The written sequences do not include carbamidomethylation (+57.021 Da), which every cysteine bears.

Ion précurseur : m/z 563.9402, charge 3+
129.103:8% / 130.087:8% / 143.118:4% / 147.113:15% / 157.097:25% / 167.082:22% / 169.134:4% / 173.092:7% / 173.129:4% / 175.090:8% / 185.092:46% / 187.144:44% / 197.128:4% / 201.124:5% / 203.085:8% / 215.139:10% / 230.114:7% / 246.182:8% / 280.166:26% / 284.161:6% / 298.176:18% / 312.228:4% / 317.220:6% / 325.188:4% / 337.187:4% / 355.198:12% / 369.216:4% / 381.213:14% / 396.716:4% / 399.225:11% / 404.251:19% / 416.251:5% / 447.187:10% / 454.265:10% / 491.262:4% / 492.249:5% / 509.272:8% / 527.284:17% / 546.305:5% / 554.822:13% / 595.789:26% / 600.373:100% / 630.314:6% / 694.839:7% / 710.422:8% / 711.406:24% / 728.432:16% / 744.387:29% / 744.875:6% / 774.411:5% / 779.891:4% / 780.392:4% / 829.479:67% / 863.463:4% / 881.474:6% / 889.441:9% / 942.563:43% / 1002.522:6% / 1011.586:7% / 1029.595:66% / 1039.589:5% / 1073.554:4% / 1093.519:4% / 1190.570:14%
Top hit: MAVEDAALDLDKENR
Assignment confidence: 90%
Also possible: none in contention
Modifications: none
Precursor error: -3.1 ppm
Explained intensity: 7%
Backbone bonds with an ion: 9 of 14
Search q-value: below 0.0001
Taxon: Moorella thermoacetica
Peaks accounted for: 175.090 -> a2, 203.085 -> b2, 546.305 -> y4, 630.314 -> y11++, 694.839 -> y12++, 774.411 -> y6, 779.891 -> y14++, 780.392 -> y14++ M+1, 889.441 -> y7, 1002.522 -> y8, 1073.554 -> y9

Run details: Source organism: Moorella thermoacetica ATCC 39073. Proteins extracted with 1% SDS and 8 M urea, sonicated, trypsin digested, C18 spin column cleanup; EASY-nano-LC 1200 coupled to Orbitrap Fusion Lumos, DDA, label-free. Sample details: strain: ATCC 39073. Proteins were cut into peptides with trypsin. Mass spectrometer: Orbitrap Fusion Lumos. Fragmentation method: HCD.